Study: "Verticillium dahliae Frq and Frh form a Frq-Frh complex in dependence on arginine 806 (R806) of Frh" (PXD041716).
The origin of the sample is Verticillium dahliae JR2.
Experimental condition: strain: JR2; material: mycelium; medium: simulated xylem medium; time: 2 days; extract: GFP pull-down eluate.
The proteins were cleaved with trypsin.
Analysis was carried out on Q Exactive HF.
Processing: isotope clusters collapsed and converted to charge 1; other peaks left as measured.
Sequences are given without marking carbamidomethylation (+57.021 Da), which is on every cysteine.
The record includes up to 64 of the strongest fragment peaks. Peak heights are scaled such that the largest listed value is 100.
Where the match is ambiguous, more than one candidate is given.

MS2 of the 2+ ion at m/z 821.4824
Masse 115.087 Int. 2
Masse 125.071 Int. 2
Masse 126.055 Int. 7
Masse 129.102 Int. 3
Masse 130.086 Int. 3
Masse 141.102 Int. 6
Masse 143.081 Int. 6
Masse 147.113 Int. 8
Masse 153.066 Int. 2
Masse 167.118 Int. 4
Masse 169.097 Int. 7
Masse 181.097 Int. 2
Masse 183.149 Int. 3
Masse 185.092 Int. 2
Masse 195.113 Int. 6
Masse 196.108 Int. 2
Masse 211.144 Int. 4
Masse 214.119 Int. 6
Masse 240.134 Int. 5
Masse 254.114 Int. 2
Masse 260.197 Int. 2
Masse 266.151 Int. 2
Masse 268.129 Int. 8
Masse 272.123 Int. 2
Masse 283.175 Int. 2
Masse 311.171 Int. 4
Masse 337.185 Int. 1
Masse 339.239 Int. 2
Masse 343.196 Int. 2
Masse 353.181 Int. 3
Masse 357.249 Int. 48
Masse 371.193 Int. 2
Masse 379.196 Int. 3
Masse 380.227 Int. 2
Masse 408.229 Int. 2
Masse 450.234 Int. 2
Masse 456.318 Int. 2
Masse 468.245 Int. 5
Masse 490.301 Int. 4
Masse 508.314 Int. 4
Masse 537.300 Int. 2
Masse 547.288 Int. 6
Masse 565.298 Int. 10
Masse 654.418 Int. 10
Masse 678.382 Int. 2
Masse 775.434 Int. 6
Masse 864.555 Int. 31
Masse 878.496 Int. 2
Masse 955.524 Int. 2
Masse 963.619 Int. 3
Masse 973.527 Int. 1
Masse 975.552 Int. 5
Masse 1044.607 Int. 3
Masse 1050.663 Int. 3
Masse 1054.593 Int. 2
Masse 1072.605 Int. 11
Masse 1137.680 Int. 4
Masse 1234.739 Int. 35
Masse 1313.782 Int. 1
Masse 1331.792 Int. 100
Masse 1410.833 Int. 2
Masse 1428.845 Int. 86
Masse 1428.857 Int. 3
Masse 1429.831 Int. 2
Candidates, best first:
  AAAPPPSSVPLPTVPLK, 0.99
Modified residues: none | Chemical formula: C77H128N18O21 | Calculated mass: 1640.9501 Da | Precursor mass error: +0.1 ppm | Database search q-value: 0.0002 | Neutral mass: 1640.950 Da | Residues whose order the peaks leave open: P10-L11, P12-T13
Marked peaks: {"y1": 147.113, "y2": 260.197, "y3": 357.249, "y4": 456.318, "y6": 654.418, "y8": 864.555, "y9": 963.619, "y10": 1050.663, "y11": 1137.680, "y12": 1234.739, "y13": 1331.792, "y14": 1428.845, "b2": 143.081, "b3": 214.119, "b4": 311.171, "y1-H2O": 129.102, "y1-NH3": 130.086, "y3-H2O": 339.239, "y13-H2O": 1313.782, "y14-H2O": 1410.833, "b2-H2O": 125.071, "b3-H2O": 196.108, "a2": 115.087, "a4": 283.175, "AP-CO internal": 141.102, "PP-CO internal": 167.118, "AP internal": 169.097, "PL-CO internal": 183.149, "PS internal": 185.092, "PP internal": 195.113, "PL internal": 211.144, "AAP internal": 240.134, "PSS-H2O internal": 254.114, "APP internal": 266.151, "PSS internal": 272.123, "AAPP internal": 337.185, "PSSV internal": 371.193, "PPPS internal": 379.196, "PPSSV internal": 468.245, "PLPTV internal": 508.314, "PPPSSV internal": 565.298}